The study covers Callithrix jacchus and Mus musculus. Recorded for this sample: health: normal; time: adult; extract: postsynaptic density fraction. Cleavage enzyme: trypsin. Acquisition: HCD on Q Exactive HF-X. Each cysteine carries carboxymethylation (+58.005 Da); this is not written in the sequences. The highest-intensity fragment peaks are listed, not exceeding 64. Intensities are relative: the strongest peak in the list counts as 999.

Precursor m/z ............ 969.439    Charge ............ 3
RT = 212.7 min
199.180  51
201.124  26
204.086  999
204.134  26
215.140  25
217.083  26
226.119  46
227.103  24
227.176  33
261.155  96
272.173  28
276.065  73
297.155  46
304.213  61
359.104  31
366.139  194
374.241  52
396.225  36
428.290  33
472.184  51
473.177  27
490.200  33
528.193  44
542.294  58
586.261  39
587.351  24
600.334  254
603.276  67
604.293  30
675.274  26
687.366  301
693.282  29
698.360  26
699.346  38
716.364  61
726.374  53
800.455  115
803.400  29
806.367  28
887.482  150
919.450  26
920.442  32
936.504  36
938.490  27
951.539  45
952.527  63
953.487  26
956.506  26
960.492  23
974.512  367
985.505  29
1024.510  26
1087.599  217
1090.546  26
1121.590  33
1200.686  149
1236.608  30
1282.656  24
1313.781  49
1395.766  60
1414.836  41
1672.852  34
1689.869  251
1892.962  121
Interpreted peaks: 204.134 = y2 +GK, 261.155 = y3 +G, 374.241 = y4 +L, 600.334 = y6 +PE, 687.366 = y7 +S, 800.455 = y8 +L, 887.482 = y9 +S, 974.512 = y10 +S, 1087.599 = y11 +L, 1200.686 = y12 +L, 1313.781 = y13 +L, 276.065 = b2 +NC, 490.200 = b4 +TL, 603.276 = b5 +L, 716.364 = b6 +L, 803.400 = b7 +S, 1090.546 = b10 +SLS, 956.506 = y10-H2O, 359.104 = b3-H2O, 472.184 = b4-H2O, 586.261 = b5-NH3, 698.360 = b6-H2O, 699.346 = b6-NH3, 985.505 = b9-H2O, 204.086 = oxonium HexNAc, 366.139 = oxonium HexHexNAc, 528.193 = oxonium Hex2HexNAc, 1689.869 = Y0, 1892.962 = Y1, 199.180 = int LL-CO, 201.124 = int LS, 215.140 = int TL, 227.103 = int PE, 227.176 = int LL
Rank 1: N(+1216.42)CTLLLSSLSPELGGK
Confidence: 90%
Modified residues: an N-glycan of composition HexNAc2Hex5 on N1
Formula: C118H200N20O61S
Calculated mass: 2905.2884 Da
Cleavages seen: 12 of 15
Protein match: Myelin-associated glycoprotein (MAG, U3D298)
Residues: 99-114
Protein's organism: Callithrix jacchus
Order not shown by the fragments: N1-C2, P11-E12, G15-K16